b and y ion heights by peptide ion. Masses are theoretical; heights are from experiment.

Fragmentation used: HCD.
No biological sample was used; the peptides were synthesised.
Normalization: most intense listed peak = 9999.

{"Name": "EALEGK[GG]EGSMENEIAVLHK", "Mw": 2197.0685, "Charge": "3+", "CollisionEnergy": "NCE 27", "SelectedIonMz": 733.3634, "mz": [147.113, 201.087, 284.172, 314.171, 397.256, 443.214, 496.324, 500.235, 567.361, 680.445, 728.859, 742.373, 759.822, 809.488, 849.928, 878.438, 923.531, 942.960, 999.502, 1052.573], "y": [2400, 6601, 4099, 2199, 4099, 900, 1800, 1000, 7201, 6098, 1600, 1000, 1100, 2500, 2199, 9999, 4399, 4799, 5097, 1899], "annotation": ["y(1)", "b(2)", "y(2)", "b(3)", "y(3)", "b(4)", "y(4)", "b(5)", "y(5)", "y(6)", "y(13)++", "b(6)", "b(13)++", "y(7)", "y(14)++", "y(15)++", "y(8)", "y(16)++", "y(17)++", "y(9)"]}

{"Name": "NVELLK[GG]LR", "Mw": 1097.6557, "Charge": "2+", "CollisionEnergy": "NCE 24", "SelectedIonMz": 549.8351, "mz": [175.119, 214.119, 288.203, 343.161, 378.758, 443.279, 456.245, 492.814, 530.341, 569.329, 643.425, 756.509, 811.467, 885.552, 924.551], "y": [800, 6000, 1500, 3200, 200, 700, 1999, 1300, 3200, 700, 3999, 3798, 300, 9999, 200], "annotation": ["y(1)", "b(2)", "y(2)", "b(3)", "y(5)++", "y(6)++", "b(4)", "y(7)++", "y(3)", "b(5)", "y(4)", "y(5)", "b(6)", "y(6)", "b(7)"]}

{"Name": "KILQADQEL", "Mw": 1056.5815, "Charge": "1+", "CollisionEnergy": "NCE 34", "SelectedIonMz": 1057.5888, "mz": [132.102, 355.270, 389.203, 483.329, 554.366, 669.393, 703.326, 816.410, 926.494], "y": [2093, 4187, 1628, 3720, 7675, 9999, 1860, 2093, 1628], "annotation": ["y(1)", "b(3)", "y(3)", "b(4)", "b(5)", "b(6)", "y(6)", "y(7)", "b(8)"]}